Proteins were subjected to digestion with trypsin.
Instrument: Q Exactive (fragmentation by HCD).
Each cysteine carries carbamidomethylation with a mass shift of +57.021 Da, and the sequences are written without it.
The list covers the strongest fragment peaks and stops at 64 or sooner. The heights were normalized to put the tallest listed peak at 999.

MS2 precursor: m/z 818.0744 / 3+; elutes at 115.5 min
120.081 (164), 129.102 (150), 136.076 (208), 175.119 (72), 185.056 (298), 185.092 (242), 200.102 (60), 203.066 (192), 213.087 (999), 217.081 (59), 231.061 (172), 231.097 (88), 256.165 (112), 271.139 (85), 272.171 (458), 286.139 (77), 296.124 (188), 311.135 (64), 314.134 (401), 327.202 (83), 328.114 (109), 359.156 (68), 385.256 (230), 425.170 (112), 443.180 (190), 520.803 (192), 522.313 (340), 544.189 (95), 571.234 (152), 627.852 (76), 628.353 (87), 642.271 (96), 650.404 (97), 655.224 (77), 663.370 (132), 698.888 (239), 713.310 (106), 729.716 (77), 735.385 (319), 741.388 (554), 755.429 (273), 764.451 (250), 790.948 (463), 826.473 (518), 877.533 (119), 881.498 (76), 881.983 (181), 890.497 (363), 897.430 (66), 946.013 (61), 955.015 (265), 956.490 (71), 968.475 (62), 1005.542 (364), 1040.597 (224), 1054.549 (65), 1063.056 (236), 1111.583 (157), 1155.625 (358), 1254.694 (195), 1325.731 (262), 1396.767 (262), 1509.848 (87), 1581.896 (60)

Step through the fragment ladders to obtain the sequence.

The precursor ion at m/z 818.0744 carries charge 3+, so its neutral mass is 2451.201 Da.

y ladder, starting at 19.018 for water plus a proton, read from the C-terminus:
y1 175.119: +156.101 = R
y2 272.171: +97.052 = P
y3 385.256: +113.085 = L/I
y4 522.313: +137.057 = H
y5 650.404: +128.091 = K
y6 764.451: +114.047 = N
y7 877.533: +113.082 = L/I
y8 1040.597: +163.064 = Y
y9 1155.625: +115.028 = D
y10 1254.694: +99.069 = V
y11 1325.731: +71.037 = A
y12 1396.767: +71.036 = A
y13 1509.848: +113.081 = L/I
From the last y ion up to MH+: 942.36 = a gap that this step does not resolve

b ions: N-terminus first, starting mass one proton (1.007):
b2 231.061: +230.054 = possibly D + D
b3 328.114: +97.053 = P
b5 544.189: +216.075 = a gap (could be D + T, or E + S, in either order)

b 544.189 plus y 1509.848 differs from the neutral mass plus two protons by 399.18 = a gap that this step does not resolve

What the steps support is [230.054 Da]P[216.075 Da][399.18 Da]LAAVDYLNKHLPR; they leave the rest open. Each L may be isoleucine.

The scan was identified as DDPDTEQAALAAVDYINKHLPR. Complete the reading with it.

DD weighs 230.054, for the gap of 230.054.
DT weighs 216.075, for the gap of 216.075.
EQAA weighs 399.175, for the gap of 399.18.
Calculated mass 2451.203 Da; observed 2451.201 Da.

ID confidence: 99%
Peaks accounted for: Imm-Y (136.076); y1 (175.119); DP-CO internal (185.092); QA internal (200.102); a2 (203.066); DP internal (213.087); DT internal (217.081); b2 (231.061); TE internal (231.097); AAL internal (256.165); QAA internal (271.139); y2 (272.171); AVD internal (286.139); PDT-H2O internal (296.124); PDT internal (314.134); AALA internal (327.202); b3 (328.114); TEQ internal (359.156); y3 (385.256); PDTE internal (443.180); y8++ (520.803); y4 (522.313); b5 (544.189); PDTEQ internal (571.234); y10++ (627.852); y10++ iso1 (628.353); PDTEQA internal (642.271); y5 (650.404); b6-H2O (655.224); y11++ (663.370); y12++ (698.888); y20+++ (741.388); y13++ (755.429); y6 (764.451); y14++ (790.948); y15++ (826.473); y7 (877.533); y16-H2O++ (881.498); y16-NH3++ (881.983); y16++ (890.497); y17-H2O++ (946.013); y17++ (955.015); y18++ (1005.542); y8 (1040.597); y19-NH3++ (1054.549); y19++ (1063.056); y20++ (1111.583); y9 (1155.625); y10 (1254.694); y11 (1325.731); y12 (1396.767); y13 (1509.848)